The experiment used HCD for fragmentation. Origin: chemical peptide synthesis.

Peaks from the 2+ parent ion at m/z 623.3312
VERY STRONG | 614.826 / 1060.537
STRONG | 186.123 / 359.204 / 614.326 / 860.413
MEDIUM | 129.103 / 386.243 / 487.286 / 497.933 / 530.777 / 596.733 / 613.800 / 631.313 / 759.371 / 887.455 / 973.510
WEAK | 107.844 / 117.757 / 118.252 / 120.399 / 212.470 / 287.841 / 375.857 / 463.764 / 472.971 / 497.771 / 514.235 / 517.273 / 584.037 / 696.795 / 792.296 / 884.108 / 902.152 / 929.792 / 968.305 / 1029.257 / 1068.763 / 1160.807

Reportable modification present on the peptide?
No modification to report.

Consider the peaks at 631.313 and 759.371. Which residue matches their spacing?
Spacing 128.058 -> glutamine (Q), residue mass 128.059.

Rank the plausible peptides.
GKSLTQNSAPSR
Probability: 99%

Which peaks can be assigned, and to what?
y(3): 359.204
y(5): 517.273
y(6): 631.313
y(7): 759.371
y(8): 860.413
y(9): 973.510
y(10): 1060.537
y(10)++: 530.777
b(2): 186.123
b(4): 386.243
b(5): 487.286
b(9): 887.455
prec-H2O++: 614.326
prec-NH3++: 614.826

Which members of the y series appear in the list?
y3, y5, y6, y7, y8, y9 and y10.

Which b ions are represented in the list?
b2, b4, b5 and b9.

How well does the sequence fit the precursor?
We calculate m/z 623.3309, so the error is +0.4 ppm.